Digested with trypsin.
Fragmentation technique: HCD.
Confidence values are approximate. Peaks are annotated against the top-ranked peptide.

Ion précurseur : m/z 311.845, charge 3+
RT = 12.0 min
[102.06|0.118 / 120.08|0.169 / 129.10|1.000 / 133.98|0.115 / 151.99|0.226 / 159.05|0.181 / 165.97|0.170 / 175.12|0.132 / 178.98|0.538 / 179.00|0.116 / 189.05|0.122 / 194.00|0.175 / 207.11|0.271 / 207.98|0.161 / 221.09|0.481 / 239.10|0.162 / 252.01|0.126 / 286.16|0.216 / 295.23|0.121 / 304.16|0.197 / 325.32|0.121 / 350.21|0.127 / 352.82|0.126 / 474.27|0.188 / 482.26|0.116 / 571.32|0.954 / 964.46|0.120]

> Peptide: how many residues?
Number of residues: 8.

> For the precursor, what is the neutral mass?
Using (m/z − 1.00728) × 3, the mass is 932.513 Da.

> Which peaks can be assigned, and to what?
- 175.12: y1
- 304.16: y2
- 474.27: y4
- 571.32: y5
- 286.16: y5 2+
- 350.21: y6 2+
- 207.11: a2
- 102.06: imm E
- 120.08: imm F

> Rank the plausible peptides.
SFKPGIER
P(correct): 0.99
Alternative assignments: none

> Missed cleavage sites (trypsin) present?
Zero missed sites.

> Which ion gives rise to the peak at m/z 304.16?
The ion at m/z 304.16 is y2, corresponding to the last 2 residues (ER), charge 1+.